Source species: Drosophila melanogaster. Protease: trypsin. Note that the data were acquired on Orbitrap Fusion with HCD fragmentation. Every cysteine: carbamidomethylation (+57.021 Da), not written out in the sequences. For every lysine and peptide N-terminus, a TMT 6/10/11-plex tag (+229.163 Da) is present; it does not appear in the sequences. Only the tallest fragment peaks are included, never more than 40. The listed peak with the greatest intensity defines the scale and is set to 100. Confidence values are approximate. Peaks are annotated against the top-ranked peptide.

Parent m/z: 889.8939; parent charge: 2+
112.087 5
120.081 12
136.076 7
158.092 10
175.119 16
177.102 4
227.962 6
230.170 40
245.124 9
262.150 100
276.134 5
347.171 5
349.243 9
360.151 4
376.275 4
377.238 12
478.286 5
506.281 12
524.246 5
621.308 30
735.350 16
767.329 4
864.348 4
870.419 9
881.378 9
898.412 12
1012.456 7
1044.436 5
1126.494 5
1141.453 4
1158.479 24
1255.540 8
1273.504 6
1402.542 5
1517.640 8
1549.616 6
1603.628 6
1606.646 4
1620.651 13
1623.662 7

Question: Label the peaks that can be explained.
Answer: 175.119 = y1 +R, 262.150 = y2 +S, 524.246 = y4 +FD, 767.329 = y7 +GGE, 881.378 = y8 +N, 1044.436 = y9 +Y, 1158.479 = y10 +N, 1273.504 = y11 +D, 1402.542 = y12 +E, 377.238 = b1 +F, 506.281 = b2 +E, 621.308 = b3 +D, 735.350 = b4 +N, 898.412 = b5 +Y, 1012.456 = b6 +N, 1126.494 = b8 +GG, 1255.540 = b9 +E, 1517.640 = b11 +FD, 158.092 = y1-17, 245.124 = y2-17, 360.151 = y3-17, 864.348 = y8-17, 1141.453 = y10-17, 349.243 = a1, 478.286 = a2, 870.419 = a5, 112.087 = imm. R-17, 120.081 = imm. F, 136.076 = imm. Y, 230.170 = tag ion

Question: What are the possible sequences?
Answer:
- FEDNYNGGEFDSR: 99%